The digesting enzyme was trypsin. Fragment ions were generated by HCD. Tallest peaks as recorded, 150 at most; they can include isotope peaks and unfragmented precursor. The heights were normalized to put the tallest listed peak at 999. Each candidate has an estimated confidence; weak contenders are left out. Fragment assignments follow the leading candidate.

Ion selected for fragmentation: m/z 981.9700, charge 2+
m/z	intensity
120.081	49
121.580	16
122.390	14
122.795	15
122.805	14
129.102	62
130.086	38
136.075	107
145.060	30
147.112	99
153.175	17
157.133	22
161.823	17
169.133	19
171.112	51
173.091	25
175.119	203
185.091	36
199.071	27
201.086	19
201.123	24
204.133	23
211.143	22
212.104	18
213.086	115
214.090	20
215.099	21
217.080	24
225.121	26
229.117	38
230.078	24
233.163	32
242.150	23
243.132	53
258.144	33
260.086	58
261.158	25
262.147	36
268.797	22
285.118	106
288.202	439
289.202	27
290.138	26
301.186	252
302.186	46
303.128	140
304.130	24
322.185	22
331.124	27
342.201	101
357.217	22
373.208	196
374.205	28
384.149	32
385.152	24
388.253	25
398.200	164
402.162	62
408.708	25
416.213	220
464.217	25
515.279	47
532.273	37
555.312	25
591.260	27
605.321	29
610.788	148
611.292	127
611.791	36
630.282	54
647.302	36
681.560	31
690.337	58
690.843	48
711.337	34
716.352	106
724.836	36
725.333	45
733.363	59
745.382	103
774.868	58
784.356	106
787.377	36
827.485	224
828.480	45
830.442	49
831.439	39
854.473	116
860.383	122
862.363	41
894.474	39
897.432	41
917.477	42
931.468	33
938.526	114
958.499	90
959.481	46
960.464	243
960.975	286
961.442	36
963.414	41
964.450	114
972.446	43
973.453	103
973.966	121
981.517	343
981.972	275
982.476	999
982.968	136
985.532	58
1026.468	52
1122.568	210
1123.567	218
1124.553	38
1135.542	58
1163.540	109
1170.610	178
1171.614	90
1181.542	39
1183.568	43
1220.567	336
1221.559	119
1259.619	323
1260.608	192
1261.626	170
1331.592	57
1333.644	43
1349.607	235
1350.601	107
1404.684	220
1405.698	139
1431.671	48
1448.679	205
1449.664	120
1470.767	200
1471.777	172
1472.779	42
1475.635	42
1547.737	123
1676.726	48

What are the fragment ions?
y1+ = 175.119, y2+ = 288.202, y4+ = 532.273, y5+ = 647.302, y6+ = 784.356, y7+ = 897.432, y8+ = 1026.468, y9+ = 1163.540, y10+ = 1220.567, y10++ = 610.788, y11+ = 1349.607, y12+ = 1448.679, y12++ = 724.836, y13+ = 1547.737, b1+ = 145.060, b3+ = 303.128, b4+ = 416.213, b5+ = 515.279, b13+ = 1431.671, b13++ = 716.352, y5-NH3+ = 630.282, y11-H2O+ = 1331.592, b3-H2O+ = 285.118, b4-H2O+ = 398.200, p-NH3++ = 973.453, p++ = 981.972, y2+ M+1 = 289.202, b3+ M+1 = 304.130, y10++ M+1 = 611.292, y10++ M+2 = 611.791, y12++ M+1 = 725.333, y11+ M+1 = 1350.601

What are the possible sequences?
[+43.0058]-TGTIVVEGHELHDEDIR, very high, 99%

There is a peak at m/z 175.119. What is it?
Identity of m/z 175.119: y1+ - the last residue (R), charge 1+.

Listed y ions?
y1, y2, y4, y5, y6, y7, y8, y9, y10, y11, y12 and y13.

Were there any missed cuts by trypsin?
No, none.

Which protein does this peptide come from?
Isoleucine--tRNA ligase, cytoplasmic (IARS1, P41252), residues 930 to 946.